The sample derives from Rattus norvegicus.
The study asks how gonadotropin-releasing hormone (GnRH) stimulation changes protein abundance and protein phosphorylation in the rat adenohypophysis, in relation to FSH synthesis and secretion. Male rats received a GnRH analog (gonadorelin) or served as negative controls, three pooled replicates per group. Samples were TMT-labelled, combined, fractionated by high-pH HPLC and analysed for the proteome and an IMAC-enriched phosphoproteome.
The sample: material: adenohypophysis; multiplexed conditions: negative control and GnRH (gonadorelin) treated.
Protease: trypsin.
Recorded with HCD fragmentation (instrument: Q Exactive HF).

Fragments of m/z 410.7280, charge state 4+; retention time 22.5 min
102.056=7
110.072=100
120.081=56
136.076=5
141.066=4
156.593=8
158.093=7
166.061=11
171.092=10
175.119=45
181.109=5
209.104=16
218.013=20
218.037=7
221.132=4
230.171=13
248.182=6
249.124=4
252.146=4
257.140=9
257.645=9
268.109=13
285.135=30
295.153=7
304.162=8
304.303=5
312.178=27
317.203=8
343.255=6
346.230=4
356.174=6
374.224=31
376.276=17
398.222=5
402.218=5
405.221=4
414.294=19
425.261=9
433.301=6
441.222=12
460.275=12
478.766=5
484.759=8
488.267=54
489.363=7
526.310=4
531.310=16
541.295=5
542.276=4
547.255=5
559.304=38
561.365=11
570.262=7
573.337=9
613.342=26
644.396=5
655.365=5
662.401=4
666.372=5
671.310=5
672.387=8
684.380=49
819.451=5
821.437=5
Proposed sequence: [TMT6plex]-SGNALFHASTLHR
Certainty: confident, 99%
Monoisotopic mass: 1638.8793 Da; Mass error: +2.2 ppm; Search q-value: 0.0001; Species: Rattus norvegicus; Measured neutral mass: 1638.883 Da
Peak assignments: y1 (175.119), y2 (312.178), y2^2 (156.593), y3 (425.261), y4 (526.310), y5 (613.342), y6 (684.380), y7 (821.437), y8^2 (484.759), y9^2 (541.295), b1 (317.203), b2 (374.224), b3 (488.267), b4 (559.304), b5 (672.387), b6 (819.451), b7^2 (478.766), y1-NH3 (158.093), y2-NH3 (295.153), y6-H2O (666.372), y7-H2O^2 (402.218), b4-NH3 (542.276), b5-NH3 (655.365), a2 (346.230), a3 (460.275), a4 (531.310), a5 (644.396), internal HA-CO (181.109), internal HA (209.104), internal FH-CO (257.140), internal FH (285.135), internal FHA (356.174), internal LFH (398.222), H immonium (110.072), F immonium (120.081), tag ion (230.171)